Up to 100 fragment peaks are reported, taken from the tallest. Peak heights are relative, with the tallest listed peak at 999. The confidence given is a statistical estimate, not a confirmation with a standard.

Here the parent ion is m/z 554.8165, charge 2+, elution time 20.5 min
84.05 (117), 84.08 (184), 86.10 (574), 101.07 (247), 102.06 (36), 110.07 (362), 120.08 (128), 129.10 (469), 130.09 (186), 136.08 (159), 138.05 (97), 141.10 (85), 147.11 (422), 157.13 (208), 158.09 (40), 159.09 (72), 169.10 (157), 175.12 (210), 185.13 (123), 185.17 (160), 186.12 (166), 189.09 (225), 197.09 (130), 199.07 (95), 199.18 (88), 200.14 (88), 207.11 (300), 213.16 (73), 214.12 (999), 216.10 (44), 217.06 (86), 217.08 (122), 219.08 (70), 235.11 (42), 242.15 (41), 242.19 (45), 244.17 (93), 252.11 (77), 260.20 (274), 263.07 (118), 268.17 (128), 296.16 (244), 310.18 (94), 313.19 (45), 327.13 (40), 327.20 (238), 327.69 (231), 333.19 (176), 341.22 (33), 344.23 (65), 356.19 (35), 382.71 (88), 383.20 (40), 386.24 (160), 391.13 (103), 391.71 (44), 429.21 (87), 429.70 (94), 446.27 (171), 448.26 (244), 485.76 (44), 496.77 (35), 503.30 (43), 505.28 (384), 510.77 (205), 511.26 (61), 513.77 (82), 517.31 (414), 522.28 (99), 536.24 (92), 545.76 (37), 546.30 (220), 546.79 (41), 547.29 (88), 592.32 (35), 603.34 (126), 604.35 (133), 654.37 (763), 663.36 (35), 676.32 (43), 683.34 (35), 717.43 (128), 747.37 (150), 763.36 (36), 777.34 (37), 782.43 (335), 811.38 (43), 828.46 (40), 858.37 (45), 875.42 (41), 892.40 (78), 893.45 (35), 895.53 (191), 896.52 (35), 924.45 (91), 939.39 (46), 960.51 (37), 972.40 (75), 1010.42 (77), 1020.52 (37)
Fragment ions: 175.12 y1, 333.19 y3, 446.27 y4, 517.31 y5, 654.37 y6, 327.69 y6^2, 782.43 y7, 391.71 y7^2, 448.26 y8^2, 505.28 y9^2, 214.12 b2, 327.20 b3, 592.32 b5, 663.36 b6, 158.09 y1-NH3, 382.71 y7-H2O^2, 383.20 y7-NH3^2, 496.77 y9-NH3^2, 197.09 b2-NH3, 310.18 b3-NH3, 186.12 a2, 546.30 p-NH3^2, 157.13 int. AL-CO, 185.13 int. AL, 242.15 int. LQ, 356.19 int. NLQ, 84.05 imm Q-NH3, 86.10 imm L/I, 101.07 imm Q, 110.07 imm H
Peptide: VNLQHALGTR, very strong, 99%
Chemical formula: C47H81N17O14; Matched intensity: 48%; Bond coverage: 8 of 9; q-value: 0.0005

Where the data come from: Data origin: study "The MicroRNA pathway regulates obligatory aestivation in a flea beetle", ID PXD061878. Source species: Psylliodes chrysocephalus. Recorded for this sample: material: whole body, adult females (pool of 4). Digestion enzyme: trypsin. MS instrument: Q Exactive | fragmentation: HCD.